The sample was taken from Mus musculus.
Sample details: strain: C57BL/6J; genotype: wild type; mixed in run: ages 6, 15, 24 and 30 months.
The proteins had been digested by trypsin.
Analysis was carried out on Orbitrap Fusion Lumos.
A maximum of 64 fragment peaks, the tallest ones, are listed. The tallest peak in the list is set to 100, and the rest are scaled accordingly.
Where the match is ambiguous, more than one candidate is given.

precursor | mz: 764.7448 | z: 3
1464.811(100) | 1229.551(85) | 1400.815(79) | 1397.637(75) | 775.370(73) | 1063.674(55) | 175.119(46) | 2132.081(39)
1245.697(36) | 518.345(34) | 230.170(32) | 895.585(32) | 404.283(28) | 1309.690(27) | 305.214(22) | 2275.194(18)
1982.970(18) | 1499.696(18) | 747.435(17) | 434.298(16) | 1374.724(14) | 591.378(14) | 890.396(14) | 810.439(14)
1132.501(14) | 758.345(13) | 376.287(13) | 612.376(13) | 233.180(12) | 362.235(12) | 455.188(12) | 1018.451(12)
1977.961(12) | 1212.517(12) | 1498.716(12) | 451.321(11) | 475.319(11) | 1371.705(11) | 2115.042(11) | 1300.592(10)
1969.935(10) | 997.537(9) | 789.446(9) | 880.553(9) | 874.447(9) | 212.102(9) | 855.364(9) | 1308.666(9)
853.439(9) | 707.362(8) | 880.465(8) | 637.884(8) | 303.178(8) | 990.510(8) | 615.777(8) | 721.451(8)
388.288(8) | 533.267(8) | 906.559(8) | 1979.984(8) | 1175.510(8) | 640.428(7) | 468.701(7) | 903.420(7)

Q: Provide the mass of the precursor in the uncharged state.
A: From (m/z − 1.00728) × 3 we get 2291.213 Da.

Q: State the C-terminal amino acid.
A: R (arginine).

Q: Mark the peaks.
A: 175.119 is y1 | 533.267 is y4 | 775.370 is y6 | 890.396 is y7 | 1018.451 is y8 | 1132.501 is y9 | 1229.551 is y10 | 1300.592 is y11 | 1397.637 is y12 | 362.235 is b1 | 895.585 is b3 | 1063.674 is b5 | 637.884 is b7++ | 758.345 is y6-NH3 | 1212.517 is y10-NH3 | 455.188 is internal PNQD | 305.214 is tag ion

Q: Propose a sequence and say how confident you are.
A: [TMTpro]-GK[TMTpro]TPAPNQDQNTQER (99%)